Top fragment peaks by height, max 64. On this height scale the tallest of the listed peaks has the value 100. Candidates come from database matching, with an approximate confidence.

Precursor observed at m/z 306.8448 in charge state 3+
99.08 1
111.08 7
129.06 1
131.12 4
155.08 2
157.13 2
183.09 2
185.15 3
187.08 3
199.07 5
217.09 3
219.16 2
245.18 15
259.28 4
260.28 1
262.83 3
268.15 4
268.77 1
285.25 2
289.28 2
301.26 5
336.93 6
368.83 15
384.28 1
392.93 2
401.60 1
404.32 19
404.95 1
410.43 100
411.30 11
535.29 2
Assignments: y4 (535.29) | y4++ (268.15) | y5++ (336.93) | y6++ (410.43) | a2 (219.16)
Peptide: VFHFQIK
Assignment confidence: high
Theoretical neutral mass: 917.5123 Da; Mass error: +0.3 ppm; Matched intensity: 50%; Cleavages seen: 3 of 6; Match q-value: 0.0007; Measured neutral mass: 917.513 Da; Residues whose order the peaks leave open: F4-K7

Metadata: The sample originates from Magallana gigas. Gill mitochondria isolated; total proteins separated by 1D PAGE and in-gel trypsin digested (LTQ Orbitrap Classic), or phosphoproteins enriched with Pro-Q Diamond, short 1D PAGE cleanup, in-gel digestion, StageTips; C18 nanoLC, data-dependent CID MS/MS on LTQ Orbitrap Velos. Sample conditions: material: gill mitochondria; extract: phosphoprotein-enriched mitochondrial proteins. The protease here was trypsin. Fragment m/z values are accurate only to about 0.5.